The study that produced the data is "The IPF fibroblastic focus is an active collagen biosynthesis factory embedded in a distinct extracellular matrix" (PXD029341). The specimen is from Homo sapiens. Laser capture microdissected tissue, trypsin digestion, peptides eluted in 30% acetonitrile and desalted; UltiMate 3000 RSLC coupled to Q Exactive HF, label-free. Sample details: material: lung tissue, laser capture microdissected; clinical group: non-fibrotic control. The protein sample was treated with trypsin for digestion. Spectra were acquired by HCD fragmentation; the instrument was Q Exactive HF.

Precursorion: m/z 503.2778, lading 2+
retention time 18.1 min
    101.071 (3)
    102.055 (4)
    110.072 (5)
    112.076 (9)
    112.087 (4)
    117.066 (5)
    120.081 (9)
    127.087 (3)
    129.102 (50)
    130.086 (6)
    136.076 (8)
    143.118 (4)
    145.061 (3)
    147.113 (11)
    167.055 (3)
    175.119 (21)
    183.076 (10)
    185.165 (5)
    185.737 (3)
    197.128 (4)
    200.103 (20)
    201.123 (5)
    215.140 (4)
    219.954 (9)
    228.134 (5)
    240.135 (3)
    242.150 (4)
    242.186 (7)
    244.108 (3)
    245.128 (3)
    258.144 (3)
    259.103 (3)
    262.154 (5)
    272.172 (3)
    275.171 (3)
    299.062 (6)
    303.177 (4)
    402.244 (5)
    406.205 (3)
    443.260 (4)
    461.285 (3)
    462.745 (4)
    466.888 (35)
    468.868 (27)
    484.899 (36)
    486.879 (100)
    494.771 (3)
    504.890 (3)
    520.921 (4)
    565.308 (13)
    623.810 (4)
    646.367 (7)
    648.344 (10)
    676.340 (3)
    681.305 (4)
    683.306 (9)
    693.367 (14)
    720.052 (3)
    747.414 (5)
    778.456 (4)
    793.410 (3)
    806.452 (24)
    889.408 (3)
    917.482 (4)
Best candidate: AQLQYVQR 99%
Modified residues: none
Monoisotopic mass: 1004.5403 Da
Intensity explained: 22%
From protein: GEM-interacting protein (GMIP, Q9P107)
Taxon: Homo sapiens
Measured neutral mass: 1004.541 Da
Order not shown by the fragments: A1-Q2
Fragment matches: y6 = 806.452 | y1 = 175.119 | b2 = 200.103 | y5 = 693.367 | y4 = 565.308 | b2-NH3 = 183.076 | Y immonium = 136.076 | y3 = 402.244 | R-NH3 immonium = 112.087 | y2 = 303.177 | y7-NH3 = 917.482 | Q immonium = 101.071 | y5-NH3 = 676.340